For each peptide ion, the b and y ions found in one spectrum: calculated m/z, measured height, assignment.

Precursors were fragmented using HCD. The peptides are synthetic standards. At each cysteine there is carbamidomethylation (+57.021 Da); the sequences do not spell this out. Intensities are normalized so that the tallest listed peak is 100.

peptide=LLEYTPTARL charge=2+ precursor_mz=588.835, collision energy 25
132.10 : 4% (y1+) / 227.18 : 53% (b2+) / 279.17 : 9% (y5++) / 288.20 : 2% (y2+) / 329.70 : 3% (y6++) / 356.22 : 24% (b3+)
359.24 : 1% (y3+) / 475.75 : 4% (y8++) / 519.28 : 5% (b4+) / 523.29 : 5% (b9++) / 532.29 : 5% (y9++) / 557.34 : 72% (y5+)
620.33 : 7% (b5+) / 658.39 : 41% (y6+) / 821.45 : 63% (y7+) / 950.49 : 100% (y8+) / 1045.57 : 2% (b9+) / 1063.58 : 8% (y9+)

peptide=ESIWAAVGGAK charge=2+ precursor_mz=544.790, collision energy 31
147.11 : 11% (y1+) / 217.08 : 21% (b2+) / 218.15 : 3% (y2+) / 275.17 : 6% (y3+) / 330.17 : 8% (b3+) / 332.19 : 28% (y4+)
380.21 : 13% (y8++) / 431.26 : 21% (y5+) / 436.75 : 4% (y9++) / 502.30 : 55% (y6+) / 516.25 : 3% (b4+) / 573.34 : 100% (y7+)
587.28 : 2% (b5+) / 759.41 : 87% (y8+) / 872.50 : 10% (y9+) / 959.53 : 2% (y10+)

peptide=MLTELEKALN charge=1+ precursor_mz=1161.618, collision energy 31
245.13 : 14% (b2+) / 346.18 : 11% (b3+) / 445.28 : 36% (y4+) / 475.22 : 33% (b4+) / 574.32 : 14% (y5+) / 588.31 : 21% (b5+)
687.40 : 6% (y6+) / 717.35 : 23% (b6+) / 845.44 : 12% (b7+) / 916.48 : 100% (b8+) / 917.49 : 3% (y8+) / 1029.56 : 35% (b9+)

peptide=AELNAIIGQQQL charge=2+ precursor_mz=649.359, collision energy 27
132.10 : 45% (y1+) / 201.09 : 30% (b2+) / 260.16 : 34% (y2+) / 388.22 : 37% (y3+) / 428.21 : 24% (b4+) / 499.25 : 100% (b5+)
516.28 : 3% (y4+) / 573.30 : 41% (y5+) / 612.34 : 96% (b6+) / 686.38 : 95% (y6+) / 725.42 : 39% (b7+) / 799.47 : 27% (y7+)
870.50 : 7% (y8+) / 910.50 : 8% (b9+) / 984.55 : 6% (y9+) / 1038.56 : 12% (b10+)

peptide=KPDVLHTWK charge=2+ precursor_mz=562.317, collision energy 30
147.11 : 32% (y1+) / 226.15 : 16% (b2+) / 333.19 : 26% (y2+) / 341.18 : 6% (b3+) / 396.22 : 7% (b7++) / 434.24 : 18% (y3+)
489.26 : 16% (b8++) / 498.27 : 66% (y8++) / 571.30 : 18% (y4+) / 684.38 : 11% (y5+) / 690.39 : 12% (b6+) / 783.45 : 15% (y6+)
791.44 : 17% (b7+) / 898.48 : 29% (y7+) / 977.52 : 22% (b8+) / 995.53 : 100% (y8+)

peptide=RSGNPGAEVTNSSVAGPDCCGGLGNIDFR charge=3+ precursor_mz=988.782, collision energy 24
175.12 : 15% (y1+) / 322.19 : 38% (y2+) / 385.18 : 7% (b8++) / 415.20 : 30% (b4+) / 437.21 : 31% (y3+) / 485.24 : 14% (b10++)
542.26 : 7% (b11++) / 550.30 : 7% (y4+) / 569.28 : 7% (b6+) / 585.78 : 33% (b12++) / 629.29 : 13% (b13++) / 640.32 : 18% (b7+)
664.34 : 8% (y5+) / 678.83 : 9% (b14++) / 714.35 : 20% (b15++) / 721.36 : 50% (y6+) / 740.82 : 79% (y13++) / 742.86 : 21% (b16++)
769.33 : 100% (y14++) / 804.85 : 41% (y15++) / 834.45 : 9% (y7+) / 854.38 : 9% (y16++) / 868.43 : 34% (b9+) / 891.47 : 10% (y8+)
948.49 : 23% (y9+) / 969.47 : 12% (b10+) / 1065.95 : 8% (b22++) / 1083.52 : 18% (b11+) / 1108.52 : 14% (y10+) / 1122.49 : 10% (b23++)
1257.58 : 13% (b13+) / 1268.55 : 13% (y11+) / 1356.65 : 36% (b14+) / 1427.69 : 61% (b15+) / 1480.63 : 32% (y13+) / 1484.71 : 28% (b16+)
1537.65 : 74% (y14+) / 1608.69 : 42% (y15+)